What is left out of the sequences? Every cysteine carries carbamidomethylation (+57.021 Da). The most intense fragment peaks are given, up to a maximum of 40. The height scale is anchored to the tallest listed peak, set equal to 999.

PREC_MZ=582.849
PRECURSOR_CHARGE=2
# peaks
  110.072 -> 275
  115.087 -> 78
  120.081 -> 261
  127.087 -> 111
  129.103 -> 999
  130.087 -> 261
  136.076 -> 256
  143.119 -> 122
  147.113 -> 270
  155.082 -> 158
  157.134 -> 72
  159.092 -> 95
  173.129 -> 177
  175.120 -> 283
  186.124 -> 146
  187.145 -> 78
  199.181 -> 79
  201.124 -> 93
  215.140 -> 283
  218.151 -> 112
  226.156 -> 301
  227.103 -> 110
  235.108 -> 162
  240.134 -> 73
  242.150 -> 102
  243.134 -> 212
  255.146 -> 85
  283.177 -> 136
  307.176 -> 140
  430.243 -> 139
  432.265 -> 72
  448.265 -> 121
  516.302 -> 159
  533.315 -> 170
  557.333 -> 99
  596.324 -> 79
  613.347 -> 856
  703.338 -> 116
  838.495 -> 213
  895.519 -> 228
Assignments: 175.120 is y1; 516.302 is y4; 613.347 is y5; 307.176 is y5 2+; 838.495 is y7; 895.519 is y8; 448.265 is y8 2+; 533.315 is y10 2+; 255.146 is y2-NH3; 596.324 is y5-NH3; 129.103 is a2; 127.087 is internal-GP-CO; 155.082 is internal-GP; 226.156 is internal-PK; 283.177 is internal-GPK; 120.081 is immonium F
Likeliest peptide: VGLGPKPPFPR (prob. 99%)
PTMs: none
Theoretical neutral mass: 1163.6815 Da
Explained intensity: 55%
Backbone bonds with an ion: 6 of 10
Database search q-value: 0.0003
Species: Neurospora crassa
Residues whose order the peaks leave open: G2-L3, P5-K6, P8-P10

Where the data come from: Species: Neurospora crassa. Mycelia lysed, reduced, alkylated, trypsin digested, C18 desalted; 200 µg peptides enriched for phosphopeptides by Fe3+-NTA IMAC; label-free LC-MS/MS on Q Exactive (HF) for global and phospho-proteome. Sample details: strain: FGSC 2489; genotype: wild type; medium: Vogel's salts, pre-grown on 2% sucrose; treatment: cellobiose; dose: 0.5%; time: 2 minute. Peptides were produced with trypsin as the protease.